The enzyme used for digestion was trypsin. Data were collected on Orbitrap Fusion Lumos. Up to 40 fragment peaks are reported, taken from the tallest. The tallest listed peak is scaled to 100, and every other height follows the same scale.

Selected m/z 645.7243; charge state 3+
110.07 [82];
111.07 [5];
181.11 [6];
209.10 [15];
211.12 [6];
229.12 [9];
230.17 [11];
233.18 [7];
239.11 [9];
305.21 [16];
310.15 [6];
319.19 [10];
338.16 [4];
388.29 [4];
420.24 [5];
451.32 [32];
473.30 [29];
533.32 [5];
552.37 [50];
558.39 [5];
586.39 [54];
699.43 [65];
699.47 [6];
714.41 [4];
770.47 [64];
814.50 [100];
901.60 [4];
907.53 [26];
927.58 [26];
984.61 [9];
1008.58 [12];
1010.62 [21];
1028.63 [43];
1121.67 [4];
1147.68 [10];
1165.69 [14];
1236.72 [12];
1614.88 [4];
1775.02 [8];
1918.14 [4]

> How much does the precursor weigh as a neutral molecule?
Mass (neutral) 1934.151 Da, computed as (m/z − 1.00728) × 3.

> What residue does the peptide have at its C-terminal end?
Lysine, written K.

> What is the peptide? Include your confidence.
[TMTpro]-PALLDITHAFTK[TMTpro] (confidence 99%)

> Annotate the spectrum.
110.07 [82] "imm H";
111.07 [5] "imm H 13C";
181.11 [6] "internal HA-CO";
209.10 [15] "internal HA";
211.12 [6] "internal TH-CO";
229.12 [9] "internal LD";
230.17 [11] "?";
233.18 [7] "?";
239.11 [9] "internal TH";
305.21 [16] "tag ion";
310.15 [6] "internal THA";
319.19 [10] "?";
338.16 [4] "?";
388.29 [4] "?";
420.24 [5] "?";
451.32 [32] "y1+";
473.30 [29] "b2+";
533.32 [5] "?";
552.37 [50] "y2+";
558.39 [5] "a3+";
586.39 [54] "b3+";
699.43 [65] "y3+";
699.47 [6] "b4+";
714.41 [4] "?";
770.47 [64] "y4+";
814.50 [100] "b5+";
901.60 [4] "?";
907.53 [26] "y5+";
927.58 [26] "b6+";
984.61 [9] "?";
1008.58 [12] "y6+";
1010.62 [21] "b7-H2O+";
1028.63 [43] "b7+";
1121.67 [4] "y7+";
1147.68 [10] "b8-H2O+";
1165.69 [14] "b8+";
1236.72 [12] "b9+";
1614.88 [4] "?";
1775.02 [8] "?";
1918.14 [4] "?"

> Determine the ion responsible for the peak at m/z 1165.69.
m/z 1165.69 is identified as b8+, representing the first 8 residues (PALLDITH), charge 1+.

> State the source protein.
Solute carrier family 12 member 1 (Slc12a1, P55014), residues 691 to 702.